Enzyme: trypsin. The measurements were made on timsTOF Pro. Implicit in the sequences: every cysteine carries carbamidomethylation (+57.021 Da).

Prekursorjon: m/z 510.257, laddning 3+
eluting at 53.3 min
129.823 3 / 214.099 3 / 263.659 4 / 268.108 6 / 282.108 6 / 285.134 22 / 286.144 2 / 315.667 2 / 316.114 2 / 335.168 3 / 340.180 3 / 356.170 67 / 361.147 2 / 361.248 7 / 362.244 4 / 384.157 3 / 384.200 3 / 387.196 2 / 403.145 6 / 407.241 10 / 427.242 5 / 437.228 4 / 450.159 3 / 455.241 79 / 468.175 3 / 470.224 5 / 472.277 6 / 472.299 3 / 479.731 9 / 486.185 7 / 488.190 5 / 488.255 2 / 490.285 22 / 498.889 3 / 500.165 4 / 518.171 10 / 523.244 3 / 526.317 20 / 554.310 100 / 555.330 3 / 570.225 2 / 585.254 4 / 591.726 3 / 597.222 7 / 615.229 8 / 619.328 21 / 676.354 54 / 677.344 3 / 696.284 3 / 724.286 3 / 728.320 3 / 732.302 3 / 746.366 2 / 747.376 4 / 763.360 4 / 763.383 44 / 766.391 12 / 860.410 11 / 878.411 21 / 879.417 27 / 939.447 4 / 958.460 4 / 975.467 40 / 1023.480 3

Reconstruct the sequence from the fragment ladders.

The 3+ precursor at m/z 510.257 corresponds to a neutral mass of 1527.749 Da.

Take water plus a proton (19.018) as the start and read the y series from the C-terminus:
y ion 361.248: +342.230 = a gap (residues unknown)
y ion 490.285: +129.037 = E
y ion 619.328: +129.043 = E
y ion 676.354: +57.026 = G
y ion 763.383: +87.029 = S
y ion 878.411: +115.028 = D
y ion 975.467: +97.056 = P
The whole peptide (MH+) lies 553.29 above the last y ion, matching a gap (residues unknown)

b series, read from the N-terminus, beginning at a proton (1.007):
b2 285.134: +284.127 = perhaps F + H (order unknown)
b3 356.170: +71.036 = A
b4 455.241: +99.071 = V
b5 554.310: +99.069 = V
b7 766.391: +212.081 = perhaps D + P (order unknown)

Partial sequence: [gap 284.127]AVVPDSGEE[gap 342.230].

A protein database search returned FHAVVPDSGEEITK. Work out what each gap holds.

The gap of 284.127 is FH, calculated 284.127.
The gap of 342.230 is ITK, calculated 342.227.
Whole peptide: calculated 1527.757 Da, measured 1527.749.

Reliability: 0.99
Peaks accounted for: y3 (361.248), y4 (490.285), y5 (619.328), y6 (676.354), y7 (763.383), y8 (878.411), y9 (975.467), b2 (285.134), b3 (356.170), b4 (455.241), b5 (554.310), b7 (766.391), y4-H2O (472.277), y7-NH3 (746.366), y8-H2O (860.410), y9-NH3²⁺ (479.731), b4-H2O (437.228), a5 (526.317), int(GEE) (316.114), int(SGEE) (403.145), int(HAVV) (407.241), int(PDSGE) (486.185), int(PDSGEE) (615.229)